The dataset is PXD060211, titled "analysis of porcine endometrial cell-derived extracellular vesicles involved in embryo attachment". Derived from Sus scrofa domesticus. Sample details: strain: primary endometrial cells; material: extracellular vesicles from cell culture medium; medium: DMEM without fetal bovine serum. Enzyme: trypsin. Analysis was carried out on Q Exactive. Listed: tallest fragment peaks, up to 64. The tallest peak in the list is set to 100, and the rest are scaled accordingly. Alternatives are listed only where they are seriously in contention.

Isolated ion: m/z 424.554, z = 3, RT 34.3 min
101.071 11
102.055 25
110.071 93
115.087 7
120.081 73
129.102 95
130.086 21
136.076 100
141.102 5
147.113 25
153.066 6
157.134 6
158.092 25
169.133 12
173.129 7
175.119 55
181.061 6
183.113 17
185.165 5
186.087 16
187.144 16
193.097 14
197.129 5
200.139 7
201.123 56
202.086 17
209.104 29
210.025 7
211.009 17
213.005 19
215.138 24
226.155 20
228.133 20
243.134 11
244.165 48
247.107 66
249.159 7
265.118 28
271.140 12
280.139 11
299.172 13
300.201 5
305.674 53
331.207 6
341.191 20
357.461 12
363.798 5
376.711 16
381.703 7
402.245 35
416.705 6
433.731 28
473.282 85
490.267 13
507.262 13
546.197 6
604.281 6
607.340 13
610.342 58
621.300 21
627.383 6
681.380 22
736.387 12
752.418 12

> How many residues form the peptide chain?
12 residues in total.

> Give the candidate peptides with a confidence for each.
* EYLNAAHAAGVR (prob. 99%)

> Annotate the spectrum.
175.119 y1, 331.207 y3, 402.245 y4, 473.282 y5, 610.342 y6, 305.674 y6++, 681.380 y7, 341.191 y7++, 752.418 y8, 376.711 y8++, 433.731 y9++, 490.267 y10++, 158.092 y1-NH3, 102.055 a1, 265.118 a2, 186.087 int. NA, 200.139 int. LN-CO, 209.104 int. AH, 228.133 int. LN, 280.139 int. AAH, 299.172 int. LNA, 110.071 H immonium, 136.076 Y immonium

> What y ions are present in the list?
y1, y3, y4, y5, y6, y7, y8, y9 and y10.

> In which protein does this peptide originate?
Uridine phosphorylase (UPP1, A0A8D0NNN7), residues 344 to 355.

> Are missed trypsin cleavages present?
No missed cleavages.